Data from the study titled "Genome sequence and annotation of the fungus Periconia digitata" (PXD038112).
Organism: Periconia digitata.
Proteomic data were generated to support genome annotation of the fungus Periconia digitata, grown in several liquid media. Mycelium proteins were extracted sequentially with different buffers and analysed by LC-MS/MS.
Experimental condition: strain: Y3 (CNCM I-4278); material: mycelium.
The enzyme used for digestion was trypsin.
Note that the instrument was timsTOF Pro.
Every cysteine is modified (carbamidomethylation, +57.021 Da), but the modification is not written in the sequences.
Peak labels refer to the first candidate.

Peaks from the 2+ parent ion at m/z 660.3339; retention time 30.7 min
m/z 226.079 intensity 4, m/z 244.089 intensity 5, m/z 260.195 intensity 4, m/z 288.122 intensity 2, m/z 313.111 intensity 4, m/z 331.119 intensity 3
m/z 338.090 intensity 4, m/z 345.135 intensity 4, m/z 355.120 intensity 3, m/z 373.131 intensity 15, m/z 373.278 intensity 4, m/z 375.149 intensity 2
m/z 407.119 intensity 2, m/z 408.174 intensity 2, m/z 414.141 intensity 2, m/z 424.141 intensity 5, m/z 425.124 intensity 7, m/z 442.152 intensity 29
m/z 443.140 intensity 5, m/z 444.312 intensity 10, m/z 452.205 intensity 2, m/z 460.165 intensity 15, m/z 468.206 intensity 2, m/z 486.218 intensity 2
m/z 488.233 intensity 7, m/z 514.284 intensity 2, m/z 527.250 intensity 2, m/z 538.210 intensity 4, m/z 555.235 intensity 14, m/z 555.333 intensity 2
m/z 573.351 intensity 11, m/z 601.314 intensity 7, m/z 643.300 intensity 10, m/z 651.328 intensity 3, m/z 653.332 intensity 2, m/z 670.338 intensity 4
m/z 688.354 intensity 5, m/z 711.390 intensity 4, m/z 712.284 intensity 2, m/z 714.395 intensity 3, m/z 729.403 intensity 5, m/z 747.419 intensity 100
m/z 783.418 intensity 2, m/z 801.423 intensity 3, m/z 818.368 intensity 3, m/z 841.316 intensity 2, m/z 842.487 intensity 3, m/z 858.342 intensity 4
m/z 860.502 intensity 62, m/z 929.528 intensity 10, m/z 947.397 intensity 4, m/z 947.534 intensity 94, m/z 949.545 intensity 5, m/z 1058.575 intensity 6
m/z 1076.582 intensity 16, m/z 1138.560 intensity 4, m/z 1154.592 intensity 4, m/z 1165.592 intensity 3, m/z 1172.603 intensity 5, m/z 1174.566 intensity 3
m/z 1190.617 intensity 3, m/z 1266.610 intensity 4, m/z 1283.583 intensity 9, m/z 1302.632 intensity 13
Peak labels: y2 (260.195) | y3 (373.278) | y4 (444.312) | y5 (573.351) | y7 (747.419) | y8 (860.502) | y9 (947.534) | y10 (1076.582) | y11 (1190.617) | b2 (244.089) | b3 (373.131) | b4 (460.165) | b9 (947.397) | y7-H2O (729.403) | y8-H2O (842.487) | y9-H2O (929.528) | y10-H2O (1058.575) | y11-H2O (1172.603) | b2-H2O (226.079) | b3-H2O (355.120) | b4-H2O (442.152) | b4-NH3 (443.140) | b5-H2O (555.235) | b8-H2O (858.342) | a3 (345.135) | precursor-H2O^2+ (651.328) | internal-SSEA (375.149)
Shortlist:
1. [Acetyl]-SNESLSSEALLK (confidence 99%)
Modified residues: acetylation on the N-terminus; Formula: C55H94N14O23; Share of listed intensity explained: 75%; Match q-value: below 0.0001; Protein: GTP cyclohydrolase II (PDIGIT_LOCUS6365, A0A9W4UE33); Protein positions: 2-13; Taxon: Periconia digitata; Order not shown by the fragments: L11-K12